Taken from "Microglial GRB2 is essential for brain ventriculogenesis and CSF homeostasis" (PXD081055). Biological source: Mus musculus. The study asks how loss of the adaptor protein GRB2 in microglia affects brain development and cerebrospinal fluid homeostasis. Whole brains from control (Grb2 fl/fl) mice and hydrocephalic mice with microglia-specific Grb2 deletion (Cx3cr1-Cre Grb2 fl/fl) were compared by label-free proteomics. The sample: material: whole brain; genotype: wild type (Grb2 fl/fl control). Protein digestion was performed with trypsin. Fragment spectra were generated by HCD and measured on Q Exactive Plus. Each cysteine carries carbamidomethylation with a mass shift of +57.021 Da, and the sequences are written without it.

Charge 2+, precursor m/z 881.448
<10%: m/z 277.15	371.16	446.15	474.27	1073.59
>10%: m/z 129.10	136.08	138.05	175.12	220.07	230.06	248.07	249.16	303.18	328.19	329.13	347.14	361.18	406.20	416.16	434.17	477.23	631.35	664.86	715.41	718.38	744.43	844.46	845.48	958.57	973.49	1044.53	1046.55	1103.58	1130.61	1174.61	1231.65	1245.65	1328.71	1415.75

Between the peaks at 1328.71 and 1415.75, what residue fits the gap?
The observed gap, 87.04, agrees with the residue mass of serine (S), 87.03.

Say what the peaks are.
175.12 = y1 +R; 303.18 = y2 +Q; 631.35 = y5 +TNI; 744.43 = y6 +I; 845.48 = y7 +T; 958.57 = y8 +L; 1073.59 = y9 +D; 1130.61 = y10 +G; 1231.65 = y11 +T; 1328.71 = y12 +P; 664.86 = y12++; 1415.75 = y13 +S; 248.07 = b2 +CS; 347.14 = b3 +V; 434.17 = b4 +S; 230.06 = b2-H2O; 329.13 = b3-H2O; 416.16 = b4-H2O; 220.07 = a2; 371.16 = internal-PTGD

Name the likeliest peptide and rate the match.
CSVSPTGDLTITNIQR, 0.99

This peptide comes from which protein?
Roundabout homolog 2 (Robo2, Q7TPD3), residues 372 to 387.

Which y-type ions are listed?
y1, y2, y5, y6, y7, y8, y9, y10, y11, y12 and y13.

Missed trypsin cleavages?
Count: 0.